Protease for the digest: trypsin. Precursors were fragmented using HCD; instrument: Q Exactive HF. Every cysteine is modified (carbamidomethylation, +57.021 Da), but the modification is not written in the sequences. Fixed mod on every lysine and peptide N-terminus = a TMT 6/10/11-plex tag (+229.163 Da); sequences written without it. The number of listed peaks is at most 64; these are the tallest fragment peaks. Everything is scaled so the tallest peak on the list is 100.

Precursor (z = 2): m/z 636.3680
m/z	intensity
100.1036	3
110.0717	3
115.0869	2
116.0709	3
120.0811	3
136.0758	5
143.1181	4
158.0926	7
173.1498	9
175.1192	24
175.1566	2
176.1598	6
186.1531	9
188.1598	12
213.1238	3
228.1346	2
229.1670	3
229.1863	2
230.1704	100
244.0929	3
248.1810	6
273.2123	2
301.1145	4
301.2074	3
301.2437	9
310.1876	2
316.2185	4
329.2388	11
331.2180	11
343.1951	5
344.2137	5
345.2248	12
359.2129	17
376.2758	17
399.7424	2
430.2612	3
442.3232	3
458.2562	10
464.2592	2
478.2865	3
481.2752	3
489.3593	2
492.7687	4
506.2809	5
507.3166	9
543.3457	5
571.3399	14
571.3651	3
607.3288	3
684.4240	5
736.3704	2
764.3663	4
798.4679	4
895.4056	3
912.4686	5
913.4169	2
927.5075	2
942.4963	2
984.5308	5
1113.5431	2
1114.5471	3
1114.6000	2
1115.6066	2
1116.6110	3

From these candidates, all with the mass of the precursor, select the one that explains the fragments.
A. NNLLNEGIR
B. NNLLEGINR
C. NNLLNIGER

A.

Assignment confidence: 0.99
Labelled peaks: 158.09 [y1-NH3], 175.12 [y1], 230.17 [intact tag], 301.11 [int(NEG)], 316.22 [a1], 344.21 [b1], 345.22 [y3], 430.26 [a2], 458.26 [b2], 543.35 [a3], 571.34 [b3], 684.42 [b4], 798.47 [b5], 927.51 [b6], 984.53 [b7]